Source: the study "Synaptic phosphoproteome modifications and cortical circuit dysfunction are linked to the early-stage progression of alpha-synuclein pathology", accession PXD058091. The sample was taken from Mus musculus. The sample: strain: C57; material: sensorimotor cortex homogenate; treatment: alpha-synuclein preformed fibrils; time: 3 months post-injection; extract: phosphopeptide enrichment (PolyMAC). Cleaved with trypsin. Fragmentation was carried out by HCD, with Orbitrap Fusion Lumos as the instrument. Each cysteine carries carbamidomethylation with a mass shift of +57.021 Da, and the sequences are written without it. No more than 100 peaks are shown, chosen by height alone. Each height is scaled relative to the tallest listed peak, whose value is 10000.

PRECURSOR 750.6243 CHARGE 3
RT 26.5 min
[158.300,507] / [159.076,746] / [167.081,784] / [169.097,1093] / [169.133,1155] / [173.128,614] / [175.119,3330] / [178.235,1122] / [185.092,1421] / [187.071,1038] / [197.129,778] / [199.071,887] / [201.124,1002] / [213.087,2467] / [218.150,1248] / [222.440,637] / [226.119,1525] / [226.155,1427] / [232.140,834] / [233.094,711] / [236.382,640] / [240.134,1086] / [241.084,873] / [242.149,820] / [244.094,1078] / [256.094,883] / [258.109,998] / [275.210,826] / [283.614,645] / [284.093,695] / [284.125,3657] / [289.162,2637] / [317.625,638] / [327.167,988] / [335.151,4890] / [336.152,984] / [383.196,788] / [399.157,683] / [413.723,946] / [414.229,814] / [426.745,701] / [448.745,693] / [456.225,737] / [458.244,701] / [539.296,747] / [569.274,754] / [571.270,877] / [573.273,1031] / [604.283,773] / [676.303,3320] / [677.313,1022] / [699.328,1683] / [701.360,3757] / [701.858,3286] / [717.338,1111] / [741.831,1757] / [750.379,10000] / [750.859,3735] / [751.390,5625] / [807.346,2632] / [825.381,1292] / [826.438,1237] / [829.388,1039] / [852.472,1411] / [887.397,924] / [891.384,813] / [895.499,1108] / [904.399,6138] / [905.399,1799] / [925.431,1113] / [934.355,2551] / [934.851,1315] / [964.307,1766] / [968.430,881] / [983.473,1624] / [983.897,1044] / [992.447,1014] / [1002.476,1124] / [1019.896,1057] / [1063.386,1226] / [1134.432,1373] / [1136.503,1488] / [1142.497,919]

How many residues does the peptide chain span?
Number of residues: 20.

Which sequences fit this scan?
DPAVCRPCDCDPMGSQDGGR, probability 90%

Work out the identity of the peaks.
175.119 y1+, 232.140 y2+, 289.162 y3+, 676.303 y7+, 807.346 y8+, 904.399 y9+, 934.355 y16++, 983.897 y17++, 213.087 b2+, 284.125 b3+, 383.196 b4+, 699.328 b6+, 185.092 a2+, 905.399 y9+ M+1, 934.851 y16++ M+1